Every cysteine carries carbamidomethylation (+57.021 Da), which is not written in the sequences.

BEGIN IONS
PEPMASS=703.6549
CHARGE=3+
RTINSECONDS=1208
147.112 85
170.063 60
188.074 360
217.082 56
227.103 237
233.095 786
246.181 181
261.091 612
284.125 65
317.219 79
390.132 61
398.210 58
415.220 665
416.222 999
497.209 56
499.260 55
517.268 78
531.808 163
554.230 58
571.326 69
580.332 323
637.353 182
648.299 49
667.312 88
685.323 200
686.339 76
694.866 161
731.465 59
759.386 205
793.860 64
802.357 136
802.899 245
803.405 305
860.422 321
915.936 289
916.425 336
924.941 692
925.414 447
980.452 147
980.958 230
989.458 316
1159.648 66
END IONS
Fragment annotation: y1 +K = 147.112; y2 +V = 246.181; y3 +A = 317.219; y7 = 731.465; y10^2 +HGH = 531.808; y11 +P = 1159.648; y11^2 = 580.332; y12^2 +N = 637.353; y13^2 +D = 694.866; y14^2 +E = 759.386; y15^2 +S = 802.899; y16^2 +D = 860.422; y17^2 +E = 924.941; y18^2 +E = 989.458; b2 +ME = 261.091; b3 +E = 390.132; y11-18^2 = 571.326; y17-18^2 = 915.936; y17-17^2 = 916.425; y18-18^2 = 980.452; y18-17^2 = 980.958; a2 = 233.095; SE internal = 217.082; y15^2 iso1 = 803.405
Rank 1: MEEDSEDNPHGHITSLAVK
Probability correct: 99%
Other possibilities: none in contention
Mass error: -2.5 ppm | Explained intensity: 61% | Backbone bonds with an ion: 13 of 18 | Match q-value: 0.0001 | From protein: N-terminal amino-acid N(alpha)-acetyltransferase NatA (NEZAVI_LOCUS7810, A0A9P0H9X5) | Residues: 60-78 | Taxon: Nezara viridula | Order taken from the database: H10-H12, I13-L16

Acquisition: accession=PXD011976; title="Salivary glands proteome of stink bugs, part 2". Organism(s): Nezara viridula. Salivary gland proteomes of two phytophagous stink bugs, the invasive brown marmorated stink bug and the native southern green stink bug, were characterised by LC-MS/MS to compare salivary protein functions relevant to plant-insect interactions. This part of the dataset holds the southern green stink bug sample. Sample conditions: material: salivary glands; sex and stage: mature female; extract: soluble protein extract, trypsin digest. The protease used was trypsin. Run on Q Exactive Plus.